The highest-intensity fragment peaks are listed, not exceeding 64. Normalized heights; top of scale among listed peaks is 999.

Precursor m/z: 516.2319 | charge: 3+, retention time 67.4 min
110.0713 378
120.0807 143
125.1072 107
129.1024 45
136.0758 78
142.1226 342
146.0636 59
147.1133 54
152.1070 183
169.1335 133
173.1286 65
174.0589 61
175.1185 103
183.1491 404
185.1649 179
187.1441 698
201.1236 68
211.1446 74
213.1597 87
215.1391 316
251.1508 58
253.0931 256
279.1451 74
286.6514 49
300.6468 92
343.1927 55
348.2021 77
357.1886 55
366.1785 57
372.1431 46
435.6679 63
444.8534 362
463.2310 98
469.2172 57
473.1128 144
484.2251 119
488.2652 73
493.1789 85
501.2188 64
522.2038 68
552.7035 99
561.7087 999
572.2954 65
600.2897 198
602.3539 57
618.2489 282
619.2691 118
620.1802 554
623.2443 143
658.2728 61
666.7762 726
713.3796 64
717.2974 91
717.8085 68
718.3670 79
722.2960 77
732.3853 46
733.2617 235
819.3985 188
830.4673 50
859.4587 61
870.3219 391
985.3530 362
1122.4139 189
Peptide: LTPIHDHIFC(mmts)C(mmts)R
Match confidence: 99%
Alternatives: none
Modified residues: methylthio (MMTS) blocking on C10 and methylthio (MMTS) blocking on C11; Theoretical neutral mass: 1545.6713 Da; Precursor error: +1.7 ppm; Share of listed intensity explained: 69%; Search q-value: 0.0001; Measured neutral mass: 1545.674 Da; Order taken from the database: none
Fragment annotation: y1 = 175.1185; y3 = 473.1128; y4 = 620.1802; y5 = 733.2617; y6 = 870.3219; y6++ = 435.6679; y7 = 985.3530; y7++ = 493.1789; y8 = 1122.4139; y8++ = 561.7087; y9++ = 618.2489; y10++ = 666.7762; y10+++ = 444.8534; y11++ = 717.2974; b2 = 215.1391; y8-H2O++ = 552.7035; a2 = 187.1441; internal PI-CO = 183.1491; internal PI = 211.1446; internal IH = 251.1508; internal HD = 253.0931; internal PIH = 348.2021; internal IHD = 366.1785; internal PIHD = 463.2310; internal PIHDH = 600.2897; Imm-H = 110.0713; Imm-F = 120.0807

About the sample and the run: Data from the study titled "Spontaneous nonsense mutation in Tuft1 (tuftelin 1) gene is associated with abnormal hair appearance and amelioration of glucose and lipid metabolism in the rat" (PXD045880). The analysed material came from Rattus norvegicus. Sample details: strain: BXH6 recombinant inbred; material: liver; genotype: Tuft1 nonsense mutant. The protein sample was treated with trypsin for digestion. The instrument was Orbitrap Exploris 480, and the fragmentation method was HCD.